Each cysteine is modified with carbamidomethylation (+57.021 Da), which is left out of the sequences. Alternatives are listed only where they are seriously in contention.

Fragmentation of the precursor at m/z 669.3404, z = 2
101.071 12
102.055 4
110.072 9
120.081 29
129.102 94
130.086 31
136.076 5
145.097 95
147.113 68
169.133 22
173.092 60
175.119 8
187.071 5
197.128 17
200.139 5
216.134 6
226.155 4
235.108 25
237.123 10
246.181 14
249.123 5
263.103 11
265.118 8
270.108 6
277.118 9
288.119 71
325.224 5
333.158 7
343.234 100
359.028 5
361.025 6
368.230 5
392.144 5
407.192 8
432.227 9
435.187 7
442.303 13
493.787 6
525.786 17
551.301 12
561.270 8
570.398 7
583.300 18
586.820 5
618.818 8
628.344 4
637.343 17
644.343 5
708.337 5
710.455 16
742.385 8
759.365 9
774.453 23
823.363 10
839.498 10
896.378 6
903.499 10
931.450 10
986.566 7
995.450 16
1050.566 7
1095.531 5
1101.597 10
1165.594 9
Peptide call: TADFEGM(ox)KVPVK
Assignment confidence: confident, 99%
Modified residues: oxidation on M7
Calculated mass: 1336.6697 Da
Mass error: -2.6 ppm
Share of listed intensity explained: 87%
Backbone bonds with an ion: 10 of 11
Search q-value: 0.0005
Protein: Large ribosomal subunit protein uL11 (rpl11, O27715)
Residues: 43-54
Species: Methanothermobacter thermautotrophicus
Order not fixed by the main ion series: G6-M7
Explained peaks: 102.06 Imm-E; 120.08 Imm-F; 129.10 y1-H2O; 130.09 y1-NH3; 145.10 a2; 147.11 y1; 169.13 int. VP-CO; 173.09 b2; 187.07 int. AD; 197.13 int. VP; 235.11 int. DF-CO; 246.18 y2; 249.12 int. FE-CO; 263.10 int. DF; 270.11 b3-H2O; 277.12 int. FE; 288.12 b3; 325.22 y3-H2O; 333.16 int. GM(ox)K; 343.23 y3; 392.14 int. DFE; 407.19 a4; 432.23 int. GM(ox)KV; 435.19 b4; 442.30 y4; 493.79 y9-CH4SO 2+; 525.79 y9 2+; 551.30 y10-CH4SO 2+; 570.40 y5; 583.30 y10 2+; 586.82 y11-CH4SO 2+; 618.82 y11 2+; 637.34 parent-CH4SO 2+; 710.46 y7-CH4SO; 774.45 y7; 839.50 y8-CH4SO; 896.38 b8; 903.50 y8; 931.45 b9-CH4SO; 986.57 y9-CH4SO; 995.45 b9; 1050.57 y9; 1101.60 y10-CH4SO; 1165.59 y10

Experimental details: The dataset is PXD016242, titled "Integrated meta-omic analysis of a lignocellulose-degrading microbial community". Sample details: organism: SEM1b microbial consortium (Ruminiclostridium thermocellum, Coprothermobacter proteolyticus, Methanothermobacter thermautotrophicus and others); material: cells from culture; medium: spruce cellulose medium; time: 13 h. Digestion was done with trypsin. MS/MS on Q Exactive, fragmentation by HCD.